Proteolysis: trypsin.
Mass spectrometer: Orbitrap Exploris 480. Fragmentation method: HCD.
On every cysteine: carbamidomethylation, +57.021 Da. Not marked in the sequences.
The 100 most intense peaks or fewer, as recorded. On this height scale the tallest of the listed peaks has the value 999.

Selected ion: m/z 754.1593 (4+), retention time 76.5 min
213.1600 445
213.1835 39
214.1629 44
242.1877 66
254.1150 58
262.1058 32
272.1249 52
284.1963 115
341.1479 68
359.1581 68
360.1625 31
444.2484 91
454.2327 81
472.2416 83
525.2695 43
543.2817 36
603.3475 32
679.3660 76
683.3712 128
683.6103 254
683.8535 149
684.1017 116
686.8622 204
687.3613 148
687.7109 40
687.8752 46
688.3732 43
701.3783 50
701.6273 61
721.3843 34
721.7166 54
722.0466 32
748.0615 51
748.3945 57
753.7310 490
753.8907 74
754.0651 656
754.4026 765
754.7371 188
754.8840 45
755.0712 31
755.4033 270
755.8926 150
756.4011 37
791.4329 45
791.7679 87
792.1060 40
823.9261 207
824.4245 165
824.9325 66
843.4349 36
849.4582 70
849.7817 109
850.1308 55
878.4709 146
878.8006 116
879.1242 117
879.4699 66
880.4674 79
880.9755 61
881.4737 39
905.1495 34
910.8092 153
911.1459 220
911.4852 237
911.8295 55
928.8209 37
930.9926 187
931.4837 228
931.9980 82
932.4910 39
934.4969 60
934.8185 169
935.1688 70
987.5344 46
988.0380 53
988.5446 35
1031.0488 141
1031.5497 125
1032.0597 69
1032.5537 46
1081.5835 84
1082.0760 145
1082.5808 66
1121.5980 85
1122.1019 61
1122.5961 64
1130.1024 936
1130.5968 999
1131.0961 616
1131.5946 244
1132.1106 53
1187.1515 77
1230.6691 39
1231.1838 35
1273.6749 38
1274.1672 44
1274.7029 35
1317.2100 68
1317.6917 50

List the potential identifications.
VIAPSSSLPTSLTIHHPRESSNVVVTER, probability 0.99

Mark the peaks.
b2: 213.1600
b2 13C: 214.1629
internal PSS-H2O: 254.1150
internal SSS: 262.1058
internal PSS: 272.1249
b3: 284.1963
internal PSSS: 359.1581
internal PSSS 13C: 360.1625
internal PSSSL: 472.2416
y5: 603.3475
y12^2+: 686.8622
y12^2+ 13C: 687.3613
y18^3+: 687.7109
y19^3+: 721.3843
y19^3+ 13C: 721.7166
y19^3+ 13C2: 722.0466
y21^3+: 791.4329
y21^3+ 13C: 791.7679
y21^3+ 13C2: 792.1060
y14^2+: 823.9261
y14^2+ 13C: 824.4245
y14^2+ 13C2: 824.9325
y23^3+: 849.4582
y24^3+: 878.4709
y24^3+ 13C: 878.8006
y15^2+: 880.4674
y15^2+ 13C: 880.9755
y15^2+ 13C2: 881.4737
y25^3+: 910.8092
y25^3+ 13C: 911.1459
y25^3+ 13C2: 911.4852
y16^2+: 930.9926
y26^3+: 934.4969
y17^2+: 987.5344
y17^2+ 13C: 988.0380
y17^2+ 13C2: 988.5446
y18^2+: 1031.0488
y18^2+ 13C: 1031.5497
y18^2+ 13C2: 1032.0597
y18^2+ 13C3: 1032.5537
y19^2+: 1081.5835
y19^2+ 13C: 1082.0760
y19^2+ 13C2: 1082.5808
y20-NH3^2+: 1121.5980
y20-NH3^2+ 13C: 1122.1019
y20-NH3^2+ 13C2: 1122.5961
y20^2+: 1130.1024
y20^2+ 13C: 1130.5968
y20^2+ 13C2: 1131.0961
y20^2+ 13C3: 1131.5946
y23^2+: 1273.6749
y23^2+ 13C: 1274.1672
y24^2+: 1317.2100